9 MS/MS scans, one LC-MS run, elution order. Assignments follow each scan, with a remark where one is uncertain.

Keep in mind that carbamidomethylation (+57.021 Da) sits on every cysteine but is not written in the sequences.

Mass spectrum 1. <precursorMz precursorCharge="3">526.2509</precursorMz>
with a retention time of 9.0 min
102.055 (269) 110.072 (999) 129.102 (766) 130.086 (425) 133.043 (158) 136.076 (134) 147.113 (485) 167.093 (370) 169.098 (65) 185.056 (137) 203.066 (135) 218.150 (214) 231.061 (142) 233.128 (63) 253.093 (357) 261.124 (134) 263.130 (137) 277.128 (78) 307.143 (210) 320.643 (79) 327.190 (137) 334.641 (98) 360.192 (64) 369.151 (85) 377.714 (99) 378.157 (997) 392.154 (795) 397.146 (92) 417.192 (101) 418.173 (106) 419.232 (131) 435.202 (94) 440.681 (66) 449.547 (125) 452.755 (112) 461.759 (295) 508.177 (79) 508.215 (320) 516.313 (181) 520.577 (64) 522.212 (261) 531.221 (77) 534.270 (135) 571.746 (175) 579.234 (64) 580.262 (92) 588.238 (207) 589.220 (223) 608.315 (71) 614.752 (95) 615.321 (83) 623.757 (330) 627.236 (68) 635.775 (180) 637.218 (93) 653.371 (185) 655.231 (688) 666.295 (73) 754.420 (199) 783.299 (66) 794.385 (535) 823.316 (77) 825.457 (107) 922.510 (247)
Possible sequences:
- HDGSEEPATHNALAK - 99%
Modifications: none
Precursor error: +2.0 ppm
Backbone bonds with an ion: 11 of 14
Peak identities:
- imm(H), 110.072
- y1-H2O, 129.102
- b6, 655.231
- y1, 147.113
- y1-NH3, 130.086
- b2, 253.093
- b12^2, 623.757
- y9^2, 461.759
- imm(E), 102.055
- b10-H2O^2, 522.212
- y9, 922.510
- y2, 218.150
- b11^2, 588.238
- y7, 754.420
- y6, 653.371
- y5, 516.313
- y6^2, 327.190
- y9-H2O^2, 452.755
- y8, 825.457
- y7^2, 377.714
- b12-H2O^2, 614.752
- b6-H2O, 637.218
- b4, 397.146
- a4, 369.151
- b5-H2O, 508.177
- b8, 823.316
- b10^2, 531.221
- a6, 627.236
- internal PA, 169.098
- precursor-NH3^3, 520.577
- b11-H2O^2, 579.234

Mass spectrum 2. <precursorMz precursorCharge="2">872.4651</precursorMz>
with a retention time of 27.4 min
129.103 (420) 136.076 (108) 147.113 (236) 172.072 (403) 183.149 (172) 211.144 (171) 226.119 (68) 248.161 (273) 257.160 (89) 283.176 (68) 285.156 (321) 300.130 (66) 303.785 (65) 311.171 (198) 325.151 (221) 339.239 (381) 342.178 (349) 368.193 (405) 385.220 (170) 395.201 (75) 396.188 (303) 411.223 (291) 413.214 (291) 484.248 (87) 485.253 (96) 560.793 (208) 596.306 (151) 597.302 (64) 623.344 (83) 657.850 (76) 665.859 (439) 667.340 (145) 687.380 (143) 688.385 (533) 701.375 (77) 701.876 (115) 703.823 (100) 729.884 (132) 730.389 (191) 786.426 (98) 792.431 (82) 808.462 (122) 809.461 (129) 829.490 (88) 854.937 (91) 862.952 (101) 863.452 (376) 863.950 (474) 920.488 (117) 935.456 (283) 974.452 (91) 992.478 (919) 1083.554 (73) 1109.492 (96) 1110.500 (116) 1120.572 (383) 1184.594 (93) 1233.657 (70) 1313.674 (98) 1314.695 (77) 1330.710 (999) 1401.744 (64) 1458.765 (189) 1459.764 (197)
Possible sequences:
- NGLGAPIKGPGNAGQYTK isolated at M+1 - 99%
Modifications: none
Backbone bonds with an ion: 13 of 17
Peak identities:
- y13, 1330.710
- y10, 992.478
- precursor-NH3^2+i, 863.950
- y13^2, 665.859
- y1-H2O, 129.103
- b2, 172.072
- y11, 1120.572
- internal PIK, 339.239
- precursor-NH3^2, 863.452
- b4, 342.178
- b3, 285.156
- b5-NH3, 396.188
- y3, 411.223
- b5, 413.214
- y9, 935.456
- y2, 248.161
- y1, 147.113
- b4-NH3, 325.151
- y11^2, 560.793
- y15+i, 1459.764
- y15^2+i, 730.389
- y15, 1458.765
- internal PI-CO, 183.149
- internal PI, 211.144
- a5, 385.220
- y5, 596.306
- y6, 667.340
- y15^2, 729.884
- b9+i, 809.461
- b9, 808.462
- y14^2+i, 701.876
- imm(Y), 136.076
- precursor-H2O^2, 862.952
- y13-NH3, 1313.674
- y16^2, 786.426
- a3, 257.160
- b7, 623.344
- y14^2, 701.375
- b15-H2O, 1314.695
- b15-H2O^2, 657.850
- b5-H2O, 395.201
- y12, 1233.657
- internal KGP, 283.176
- internal GAP, 226.119
- internal GNAG, 300.130
- y14, 1401.744

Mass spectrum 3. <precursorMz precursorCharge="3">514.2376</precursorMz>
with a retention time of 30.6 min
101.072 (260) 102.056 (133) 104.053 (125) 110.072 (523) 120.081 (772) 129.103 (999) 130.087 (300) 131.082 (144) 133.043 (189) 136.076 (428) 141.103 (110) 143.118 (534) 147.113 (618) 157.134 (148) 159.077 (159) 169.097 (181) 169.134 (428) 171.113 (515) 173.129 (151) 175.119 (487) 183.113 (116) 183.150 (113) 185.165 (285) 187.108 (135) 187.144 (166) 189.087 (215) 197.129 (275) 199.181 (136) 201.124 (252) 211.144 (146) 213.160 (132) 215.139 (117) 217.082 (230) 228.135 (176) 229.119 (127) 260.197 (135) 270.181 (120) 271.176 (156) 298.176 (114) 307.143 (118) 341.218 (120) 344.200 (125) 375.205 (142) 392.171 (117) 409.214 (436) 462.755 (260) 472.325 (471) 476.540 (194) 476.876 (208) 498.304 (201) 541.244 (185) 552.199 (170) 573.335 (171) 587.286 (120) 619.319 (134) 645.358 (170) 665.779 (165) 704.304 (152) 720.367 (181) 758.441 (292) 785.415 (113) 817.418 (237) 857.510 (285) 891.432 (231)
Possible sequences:
- IPVECTHYSFCK - 75%
Peak identities:
- y1-H2O, 129.103
- imm(F), 120.081
- y1, 147.113
- imm(H), 110.072
- imm(Y), 136.076
- y1-NH3, 130.087
- y11^3+i, 476.876
- y11^3, 476.540
- imm(C(cam)), 133.043
- y4, 541.244
- y10^2, 665.779
- y5, 704.304
- b2, 211.144
- imm(E), 102.056
- y2, 307.143
- a2, 183.150

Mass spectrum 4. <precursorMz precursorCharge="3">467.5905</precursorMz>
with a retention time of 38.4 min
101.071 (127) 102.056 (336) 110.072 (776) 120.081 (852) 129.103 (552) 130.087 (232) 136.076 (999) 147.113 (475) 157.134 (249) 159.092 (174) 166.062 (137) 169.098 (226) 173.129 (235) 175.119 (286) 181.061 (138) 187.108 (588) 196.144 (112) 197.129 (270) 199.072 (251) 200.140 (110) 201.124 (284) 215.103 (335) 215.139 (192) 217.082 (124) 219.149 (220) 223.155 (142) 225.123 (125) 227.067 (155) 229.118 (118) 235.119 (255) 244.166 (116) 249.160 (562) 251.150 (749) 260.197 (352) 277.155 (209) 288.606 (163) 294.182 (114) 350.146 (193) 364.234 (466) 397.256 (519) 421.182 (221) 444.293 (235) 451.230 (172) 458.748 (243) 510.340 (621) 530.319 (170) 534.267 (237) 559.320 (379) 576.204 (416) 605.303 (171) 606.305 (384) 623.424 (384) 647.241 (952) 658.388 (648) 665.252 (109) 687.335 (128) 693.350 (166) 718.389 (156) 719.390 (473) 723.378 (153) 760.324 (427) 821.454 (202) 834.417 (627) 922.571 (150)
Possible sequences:
- Q(+0.98)DPHDALILHLK - 98%
Modifications: deamidation on Q1
Precursor error: +2.6 ppm
Backbone bonds with an ion: 8 of 11
Peak identities:
- b6-H2O, 647.241
- imm(H), 110.072
- y4, 510.340
- y1-H2O, 129.103
- y3, 397.256
- y1, 147.113
- internal ILH, 364.234
- b7-H2O, 760.324
- b5-H2O, 576.204
- y5, 623.424
- y2, 260.197
- a1, 102.056
- internal PHDAL, 534.267
- y1-NH3, 130.087
- internal PHDA, 421.182
- internal DPH, 350.146
- y9^2, 530.319
- b5-H2O^2, 288.606
- b2-H2O, 227.067
- y8, 922.571
- a2, 217.082
- b6, 665.252

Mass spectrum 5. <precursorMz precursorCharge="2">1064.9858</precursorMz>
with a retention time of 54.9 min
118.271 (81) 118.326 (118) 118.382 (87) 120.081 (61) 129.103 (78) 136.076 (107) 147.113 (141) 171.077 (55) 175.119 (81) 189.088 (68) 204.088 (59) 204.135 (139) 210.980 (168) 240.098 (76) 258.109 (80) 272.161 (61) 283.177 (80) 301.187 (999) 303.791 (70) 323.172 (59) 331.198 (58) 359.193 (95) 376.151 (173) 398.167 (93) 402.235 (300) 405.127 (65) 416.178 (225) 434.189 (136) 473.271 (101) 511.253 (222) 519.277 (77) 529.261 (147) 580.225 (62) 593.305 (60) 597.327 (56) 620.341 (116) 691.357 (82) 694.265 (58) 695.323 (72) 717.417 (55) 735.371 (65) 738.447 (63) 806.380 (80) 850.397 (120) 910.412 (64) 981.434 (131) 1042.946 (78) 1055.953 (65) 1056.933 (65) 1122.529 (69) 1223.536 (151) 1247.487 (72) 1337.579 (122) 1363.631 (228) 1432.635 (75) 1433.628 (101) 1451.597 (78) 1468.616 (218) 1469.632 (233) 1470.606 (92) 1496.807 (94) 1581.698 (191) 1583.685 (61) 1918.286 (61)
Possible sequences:
- STSTGIIMNNQMDDFATPGK isolated at M+1 - 99%
Modifications: none
Backbone bonds with an ion: 15 of 19
Peak identities:
- y3, 301.187
- y4, 402.235
- b5-H2O, 416.178
- y13, 1468.616
- y14, 1581.698
- y11, 1223.536
- b6-H2O, 529.261
- y1, 147.113
- y2, 204.135
- b5, 434.189
- y9, 981.434
- y12, 1337.579
- y8, 850.397
- y6, 620.341
- y5, 473.271
- internal STGI, 359.193
- y3-H2O, 283.177
- b3-H2O, 258.109
- y13-NH3, 1451.597
- y1-H2O, 129.103
- b2, 189.088
- y7, 735.371
- imm(F), 120.081
- internal TGI, 272.161
- b2-H2O, 171.077

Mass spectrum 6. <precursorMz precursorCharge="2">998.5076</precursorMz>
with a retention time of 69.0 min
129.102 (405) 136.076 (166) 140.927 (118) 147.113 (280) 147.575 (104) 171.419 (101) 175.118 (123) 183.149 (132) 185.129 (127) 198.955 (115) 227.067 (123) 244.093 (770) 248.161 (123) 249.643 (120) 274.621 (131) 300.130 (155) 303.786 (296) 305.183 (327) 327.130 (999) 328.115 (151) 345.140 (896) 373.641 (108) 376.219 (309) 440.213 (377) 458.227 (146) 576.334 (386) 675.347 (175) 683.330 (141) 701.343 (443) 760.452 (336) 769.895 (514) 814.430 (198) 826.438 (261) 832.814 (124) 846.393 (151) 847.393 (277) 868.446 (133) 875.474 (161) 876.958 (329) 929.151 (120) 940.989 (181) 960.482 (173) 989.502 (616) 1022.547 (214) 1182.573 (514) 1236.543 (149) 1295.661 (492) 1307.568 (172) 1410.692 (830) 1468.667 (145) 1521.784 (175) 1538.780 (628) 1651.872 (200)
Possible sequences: no confident match

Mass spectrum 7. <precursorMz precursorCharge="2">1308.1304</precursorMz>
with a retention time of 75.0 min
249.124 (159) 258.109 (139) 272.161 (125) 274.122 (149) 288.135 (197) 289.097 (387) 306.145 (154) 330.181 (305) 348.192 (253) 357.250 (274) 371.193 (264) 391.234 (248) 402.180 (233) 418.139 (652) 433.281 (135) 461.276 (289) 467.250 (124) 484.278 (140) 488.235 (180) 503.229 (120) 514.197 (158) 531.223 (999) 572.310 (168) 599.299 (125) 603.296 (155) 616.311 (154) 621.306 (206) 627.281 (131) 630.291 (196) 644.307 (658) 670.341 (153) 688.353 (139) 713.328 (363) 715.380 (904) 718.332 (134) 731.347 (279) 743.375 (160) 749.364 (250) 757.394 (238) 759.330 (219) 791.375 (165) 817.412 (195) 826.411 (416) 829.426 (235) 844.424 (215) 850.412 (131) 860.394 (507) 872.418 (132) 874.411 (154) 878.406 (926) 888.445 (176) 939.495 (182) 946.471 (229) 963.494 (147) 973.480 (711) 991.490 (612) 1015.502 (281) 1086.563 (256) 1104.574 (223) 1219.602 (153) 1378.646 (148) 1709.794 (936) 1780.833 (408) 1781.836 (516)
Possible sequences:
- FTVLCQELM(+15.99)N(+0.98)AFVAEGQSSGRPR isolated at M+1 - 35%
- FTVLCQELM(+15.99)NAFVAEGQSSGRPR isolated at M+2 - 25%
- FTVLCQELMNAFVAEGQSSGRP(+15.99)R isolated at M+2 - 25%
Peak identities for the leading candidate:
- internal LCQE, 531.223
- b7, 878.406
- y9, 973.480
- internal CQE, 418.139
- b8, 991.490
- b7-H2O, 860.394
- b3-H2O, 330.181
- b4, 461.276
- b6-H2O, 731.347
- internal QEL, 371.193
- b3, 348.192
- b6, 749.364
- internal LCQ, 402.180
- b5, 621.306
- b2, 249.124
- b5-H2O, 603.296
- a8, 963.494
- internal AEG, 258.109
- a4, 433.281
- a7, 850.412

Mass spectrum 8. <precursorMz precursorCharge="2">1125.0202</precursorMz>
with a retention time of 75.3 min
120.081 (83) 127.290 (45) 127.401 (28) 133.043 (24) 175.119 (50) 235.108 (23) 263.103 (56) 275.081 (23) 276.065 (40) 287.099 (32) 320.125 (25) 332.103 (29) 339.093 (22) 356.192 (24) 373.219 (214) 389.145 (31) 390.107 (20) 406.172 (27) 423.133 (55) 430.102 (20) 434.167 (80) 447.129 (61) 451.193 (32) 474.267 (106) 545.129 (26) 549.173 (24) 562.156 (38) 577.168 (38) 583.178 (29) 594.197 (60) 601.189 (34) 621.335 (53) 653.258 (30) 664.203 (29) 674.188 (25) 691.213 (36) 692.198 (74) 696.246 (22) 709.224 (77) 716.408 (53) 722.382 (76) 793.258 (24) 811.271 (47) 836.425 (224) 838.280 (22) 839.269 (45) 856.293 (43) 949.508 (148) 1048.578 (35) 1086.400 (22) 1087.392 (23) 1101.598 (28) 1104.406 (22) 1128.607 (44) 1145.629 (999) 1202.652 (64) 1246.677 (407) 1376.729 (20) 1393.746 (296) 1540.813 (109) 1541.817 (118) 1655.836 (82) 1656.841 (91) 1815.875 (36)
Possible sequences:
- FDGNCDFFTPVINTFTPTR - 99%
Modifications: only the fixed ones
Precursor error: -0.0 ppm
Backbone bonds with an ion: 16 of 18
Peak identities:
- y10, 1145.629
- y11, 1246.677
- y12, 1393.746
- y7, 836.425
- y3, 373.219
- y8, 949.508
- y13+i, 1541.817
- y13, 1540.813
- y4, 474.267
- y14+i, 1656.841
- imm(F), 120.081
- y14, 1655.836
- b4, 434.167
- b6, 709.224
- y6, 722.382
- b6-NH3, 692.198
- internal DGNC, 447.129
- b5, 594.197
- b2, 263.103
- internal CDF, 423.133
- y5, 621.335
- y1, 175.119
- b7-NH3, 839.269
- y10-NH3, 1128.607
- b7, 856.293
- internal CD, 276.065
- b5-NH3, 577.168
- y15, 1815.875
- b6-H2O, 691.213
- y9, 1048.578
- internal DGN, 287.099
- internal GNC, 332.103
- a4, 406.172
- b3, 320.125
- imm(C(cam)), 133.043
- y3-NH3, 356.192
- a2, 235.108
- internal NC, 275.081
- b7-H2O, 838.280
- b9, 1104.406
- b9-H2O, 1086.400
- internal NCD, 390.107
- y12-NH3, 1376.729

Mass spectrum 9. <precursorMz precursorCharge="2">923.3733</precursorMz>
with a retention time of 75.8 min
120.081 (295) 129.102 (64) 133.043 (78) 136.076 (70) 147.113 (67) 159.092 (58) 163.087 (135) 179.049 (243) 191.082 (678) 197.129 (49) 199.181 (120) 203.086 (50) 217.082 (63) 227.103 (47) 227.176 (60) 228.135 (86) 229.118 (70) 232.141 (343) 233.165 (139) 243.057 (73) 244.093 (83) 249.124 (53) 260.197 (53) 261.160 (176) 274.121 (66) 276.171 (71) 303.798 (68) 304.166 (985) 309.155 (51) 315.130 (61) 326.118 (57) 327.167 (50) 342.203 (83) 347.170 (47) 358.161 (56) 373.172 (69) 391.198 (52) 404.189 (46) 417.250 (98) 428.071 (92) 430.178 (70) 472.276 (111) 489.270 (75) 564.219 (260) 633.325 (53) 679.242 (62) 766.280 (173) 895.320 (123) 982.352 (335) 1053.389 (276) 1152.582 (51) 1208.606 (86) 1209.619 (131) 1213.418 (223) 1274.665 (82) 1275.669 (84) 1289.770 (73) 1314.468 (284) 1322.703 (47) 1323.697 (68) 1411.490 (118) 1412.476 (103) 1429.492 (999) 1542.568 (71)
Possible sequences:
- (+43.01)-FLIDTCASESDCGDGR - 90%
Modifications: carbamylation on the N-terminus
Precursor error: +0.8 ppm
Backbone bonds with an ion: 14 of 15
Peak identities:
- y13, 1429.492
- b2, 304.166
- b1, 191.082
- y2, 232.141
- y9, 982.352
- imm(F), 120.081
- y12, 1314.468
- y10, 1053.389
- y5, 564.219
- y11, 1213.418
- y7, 766.280
- a1, 163.087
- y8, 895.320
- internal LI-CO, 199.181
- y13-H2O, 1411.490
- y13-NH3, 1412.476
- b3, 417.250
- internal LID, 342.203
- imm(C(cam)), 133.043
- y14, 1542.568
- a2, 276.171
- internal ID, 229.118
- internal DT, 217.082
- y6, 679.242
- internal LI, 227.176
- b5, 633.325
- y3, 347.170
- y4, 404.189

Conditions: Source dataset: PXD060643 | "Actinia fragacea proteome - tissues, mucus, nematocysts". Sample from Actinia fragacea. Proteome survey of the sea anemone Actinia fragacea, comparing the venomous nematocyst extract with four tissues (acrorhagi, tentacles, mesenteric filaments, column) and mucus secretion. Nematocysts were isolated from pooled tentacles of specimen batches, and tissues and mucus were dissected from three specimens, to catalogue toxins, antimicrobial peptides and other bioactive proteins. Protease used: trypsin. Precursors were fragmented using HCD; instrument: Q Exactive HF.